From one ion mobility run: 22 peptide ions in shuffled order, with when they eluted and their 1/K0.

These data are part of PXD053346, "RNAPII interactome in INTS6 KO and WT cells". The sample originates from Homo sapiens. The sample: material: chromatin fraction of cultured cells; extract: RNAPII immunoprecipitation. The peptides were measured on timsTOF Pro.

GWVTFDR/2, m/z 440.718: 24.3 min, 1/K0 0.774
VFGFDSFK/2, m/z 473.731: 30.9 min, 1/K0 0.804
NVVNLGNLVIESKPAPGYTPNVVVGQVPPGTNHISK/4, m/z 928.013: 32.4 min, 1/K0 1.080
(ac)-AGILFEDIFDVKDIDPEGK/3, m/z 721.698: 42.9 min, 1/K0 0.928
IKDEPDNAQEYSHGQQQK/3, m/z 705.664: 7.8 min, 1/K0 0.911
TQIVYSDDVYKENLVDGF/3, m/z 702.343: 33.7 min, 1/K0 0.919
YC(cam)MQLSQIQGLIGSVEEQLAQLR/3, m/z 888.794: 42.9 min, 1/K0 1.129
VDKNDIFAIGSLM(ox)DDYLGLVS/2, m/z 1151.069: 42.8 min, 1/K0 1.236
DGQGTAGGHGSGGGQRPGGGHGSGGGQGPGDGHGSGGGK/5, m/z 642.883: 4.1 min, 1/K0 0.894
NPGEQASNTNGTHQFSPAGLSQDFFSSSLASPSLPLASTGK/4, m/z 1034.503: 40.1 min, 1/K0 1.013
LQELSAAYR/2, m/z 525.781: 16.9 min, 1/K0 0.841
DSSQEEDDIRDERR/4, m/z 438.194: 8.7 min, 1/K0 0.708
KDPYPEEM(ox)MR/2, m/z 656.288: 11.3 min, 1/K0 0.901
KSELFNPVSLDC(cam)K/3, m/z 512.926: 24.3 min, 1/K0 0.796
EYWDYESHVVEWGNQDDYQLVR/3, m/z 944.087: 33.5 min, 1/K0 0.948
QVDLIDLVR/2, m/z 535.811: 34.9 min, 1/K0 0.841
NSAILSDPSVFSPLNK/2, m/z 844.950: 32.7 min, 1/K0 1.062
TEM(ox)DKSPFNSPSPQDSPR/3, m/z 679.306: 14.1 min, 1/K0 0.825
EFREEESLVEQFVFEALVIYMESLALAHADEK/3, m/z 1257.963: 43.0 min, 1/K0 1.359
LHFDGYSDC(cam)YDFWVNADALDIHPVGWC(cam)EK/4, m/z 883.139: 41.3 min, 1/K0 1.014
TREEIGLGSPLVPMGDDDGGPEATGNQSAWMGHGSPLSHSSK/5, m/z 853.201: 29.1 min, 1/K0 1.033
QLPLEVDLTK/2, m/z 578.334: 29.9 min, 1/K0 0.885